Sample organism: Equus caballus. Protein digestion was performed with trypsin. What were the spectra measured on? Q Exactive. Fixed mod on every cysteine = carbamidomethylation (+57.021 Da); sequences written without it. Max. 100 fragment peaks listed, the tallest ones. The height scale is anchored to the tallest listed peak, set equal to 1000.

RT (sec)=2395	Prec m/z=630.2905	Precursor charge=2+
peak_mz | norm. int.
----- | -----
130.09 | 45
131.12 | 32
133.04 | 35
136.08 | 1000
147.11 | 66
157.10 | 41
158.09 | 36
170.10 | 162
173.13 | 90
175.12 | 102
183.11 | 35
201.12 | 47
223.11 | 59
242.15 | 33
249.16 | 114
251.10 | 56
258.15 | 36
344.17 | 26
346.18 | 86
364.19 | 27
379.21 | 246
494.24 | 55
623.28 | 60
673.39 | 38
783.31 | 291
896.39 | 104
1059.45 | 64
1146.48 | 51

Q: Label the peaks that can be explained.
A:
133.04  imm. C(cam)
136.08  imm. Y
158.09  y1-NH3
173.13  a2
175.12  y1
183.11  b2-H2O
201.12  b2
223.11  internal SY-CO
251.10  internal SY
346.18  b3-H2O
364.19  b3
379.21  y3
494.24  y4
623.28  y5
783.31  y6
896.39  y7
1059.45  y8
1146.48  y9

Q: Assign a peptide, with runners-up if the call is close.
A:
1) LSYICEDGFR: 0.99

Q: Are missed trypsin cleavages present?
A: Missed sites: 0.

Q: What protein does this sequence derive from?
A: Sushi domain-containing protein (LOC100060815, A0A5F5PIA9), residues 720 to 729.

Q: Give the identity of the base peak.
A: The peak at m/z 136.08 is assigned to imm. Y, which represents the immonium ion of tyrosine.